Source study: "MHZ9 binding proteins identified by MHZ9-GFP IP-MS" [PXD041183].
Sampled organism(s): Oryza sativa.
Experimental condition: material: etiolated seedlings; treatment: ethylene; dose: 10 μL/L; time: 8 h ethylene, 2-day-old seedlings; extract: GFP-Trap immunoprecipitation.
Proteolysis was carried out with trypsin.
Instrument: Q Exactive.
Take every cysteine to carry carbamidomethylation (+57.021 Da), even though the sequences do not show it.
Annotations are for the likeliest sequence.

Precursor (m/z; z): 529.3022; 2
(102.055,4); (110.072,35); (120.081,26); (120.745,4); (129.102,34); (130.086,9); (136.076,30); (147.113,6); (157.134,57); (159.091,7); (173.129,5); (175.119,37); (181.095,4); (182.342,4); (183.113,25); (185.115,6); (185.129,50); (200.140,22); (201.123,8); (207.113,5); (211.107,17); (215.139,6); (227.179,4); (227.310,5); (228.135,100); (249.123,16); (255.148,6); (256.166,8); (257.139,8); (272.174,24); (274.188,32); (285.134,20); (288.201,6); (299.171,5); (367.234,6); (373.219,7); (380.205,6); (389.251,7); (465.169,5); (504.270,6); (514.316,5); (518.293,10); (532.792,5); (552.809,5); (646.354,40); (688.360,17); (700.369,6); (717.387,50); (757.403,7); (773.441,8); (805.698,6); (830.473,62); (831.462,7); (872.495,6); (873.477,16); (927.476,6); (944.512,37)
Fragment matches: 175.119 y1 +R, 288.201 y2 +L, 389.251 y3 +T, 518.293 y4 +E, 646.354 y5 +Q, 717.387 y6 +A, 830.473 y7 +L, 944.512 y8 +N, 228.135 b2 +IN, 700.369 y6-17, 211.107 b2-17, 200.140 a2, 157.134 int. LA-28, 185.129 int. LA, 215.139 int. TL, 299.171 int. NLA, 102.055 immonium E
Proposed peptide: INLAQETLR, probability 0.99
Bonds covered: 8 of 8; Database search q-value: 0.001; Measured neutral mass: 1056.590 Da; Stretches of unproven order: none